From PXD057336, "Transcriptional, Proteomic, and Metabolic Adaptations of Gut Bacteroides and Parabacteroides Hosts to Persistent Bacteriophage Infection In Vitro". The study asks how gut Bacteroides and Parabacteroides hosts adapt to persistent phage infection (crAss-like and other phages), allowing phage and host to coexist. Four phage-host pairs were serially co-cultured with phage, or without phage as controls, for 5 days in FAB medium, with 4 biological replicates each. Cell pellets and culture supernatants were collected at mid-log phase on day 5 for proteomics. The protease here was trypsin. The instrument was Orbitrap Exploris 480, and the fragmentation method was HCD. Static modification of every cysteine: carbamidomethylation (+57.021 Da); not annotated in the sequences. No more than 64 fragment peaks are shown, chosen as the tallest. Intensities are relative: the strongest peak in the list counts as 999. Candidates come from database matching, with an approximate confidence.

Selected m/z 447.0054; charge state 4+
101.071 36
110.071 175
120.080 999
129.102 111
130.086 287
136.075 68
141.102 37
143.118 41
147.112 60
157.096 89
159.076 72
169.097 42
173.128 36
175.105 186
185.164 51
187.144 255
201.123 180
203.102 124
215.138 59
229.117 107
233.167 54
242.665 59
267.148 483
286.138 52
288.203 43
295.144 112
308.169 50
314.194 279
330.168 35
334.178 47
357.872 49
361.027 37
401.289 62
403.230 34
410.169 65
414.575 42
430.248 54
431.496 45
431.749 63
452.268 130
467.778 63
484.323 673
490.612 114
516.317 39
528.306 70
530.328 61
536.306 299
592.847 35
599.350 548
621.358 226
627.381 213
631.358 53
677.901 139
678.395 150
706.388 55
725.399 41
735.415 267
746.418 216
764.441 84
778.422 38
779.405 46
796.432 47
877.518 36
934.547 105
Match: TTIDLGIHGLHPELIR (prob. 0.99)
Modifications: none; Molecular formula: C80H133N23O23; Calculated monoisotopic mass: 1783.9945 Da; Mass error: -1.1 ppm; Bond coverage: 13 of 15; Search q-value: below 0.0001; Stretches of unproven order: I15-R16
Fragment annotation:
288.203 y(2)
401.289 y(3)
530.328 y(4)
627.381 y(5)
314.194 y(5)++
764.441 y(6)
877.518 y(7)
934.547 y(8)
467.778 y(8)++
536.306 y(9)++
357.872 y(9)+++
592.847 y(10)++
621.358 y(11)++
414.575 y(11)+++
677.901 y(12)++
452.268 y(12)+++
735.415 y(13)++
490.612 y(13)+++
528.306 y(14)+++
203.102 b(2)
175.105 a(2)
286.138 int DLG
308.169 int GIH
330.168 int TID
110.071 immonium H